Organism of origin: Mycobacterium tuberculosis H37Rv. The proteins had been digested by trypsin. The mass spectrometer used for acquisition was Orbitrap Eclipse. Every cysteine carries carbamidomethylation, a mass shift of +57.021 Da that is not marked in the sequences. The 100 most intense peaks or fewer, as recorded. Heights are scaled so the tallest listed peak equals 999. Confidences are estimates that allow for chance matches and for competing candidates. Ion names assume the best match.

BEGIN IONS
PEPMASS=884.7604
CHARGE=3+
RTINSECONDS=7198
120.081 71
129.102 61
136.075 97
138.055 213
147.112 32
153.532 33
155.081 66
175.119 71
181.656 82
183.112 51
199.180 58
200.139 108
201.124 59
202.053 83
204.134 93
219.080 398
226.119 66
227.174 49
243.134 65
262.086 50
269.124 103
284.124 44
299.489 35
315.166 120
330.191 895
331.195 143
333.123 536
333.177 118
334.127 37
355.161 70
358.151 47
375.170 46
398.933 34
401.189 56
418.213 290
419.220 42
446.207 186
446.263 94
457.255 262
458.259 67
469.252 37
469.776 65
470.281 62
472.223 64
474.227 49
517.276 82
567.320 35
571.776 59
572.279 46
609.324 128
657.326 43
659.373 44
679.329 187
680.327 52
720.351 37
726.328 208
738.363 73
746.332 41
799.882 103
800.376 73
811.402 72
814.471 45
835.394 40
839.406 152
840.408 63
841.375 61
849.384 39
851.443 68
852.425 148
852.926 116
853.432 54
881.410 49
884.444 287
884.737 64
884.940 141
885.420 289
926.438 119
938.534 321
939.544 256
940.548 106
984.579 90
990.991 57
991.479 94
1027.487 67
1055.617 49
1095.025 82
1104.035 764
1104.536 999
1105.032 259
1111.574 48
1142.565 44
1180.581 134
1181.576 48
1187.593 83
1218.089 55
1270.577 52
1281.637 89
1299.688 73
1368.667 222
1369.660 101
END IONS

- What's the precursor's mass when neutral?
  A neutral mass of 2651.259 Da follows from (m/z − 1.00728) × 3.

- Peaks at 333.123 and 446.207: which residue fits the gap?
  Gap: 113.084 | Match: leucine or isoleucine (L/I) | Residue mass: 113.084

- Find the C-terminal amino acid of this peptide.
  That is lysine (K).

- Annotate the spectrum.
  147.112: y1; 204.134: y2; 333.177: y3; 446.263: y4; 609.324: y5; 738.363: y6; 851.443: y7; 1180.581: y12; 1281.637: y13; 1368.667: y14; 990.991: y20++; 1104.035: y22++; 219.080: b2; 333.123: b3; 446.207: b4; 129.102: y1-H2O; 315.166: y3-H2O; 720.351: y6-H2O; 1095.025: y22-H2O++; 155.081: b2-CH4SO; 269.124: b3-CH4SO; 849.384: b18-NH3++; 418.213: a4; 284.124: internal PEG; 355.161: internal PEGA; 375.170: internal M(ox)NI; 472.223: internal M(ox)NIP; 120.081: imm. F; 136.075: imm. Y; 334.127: b3 iso1; 419.220: a4 iso1; 1104.536: y22++ iso1; 1105.032: y22++ iso2; 1181.576: y12 iso1; 1369.660: y14 iso1

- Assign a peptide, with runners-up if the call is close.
  1) AM(ox)NIPEGAFSHISTGGGASLEYLEGK (99%)

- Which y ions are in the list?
  y1, y2, y3, y4, y5, y6, y7, y12, y13, y14, y20 and y22.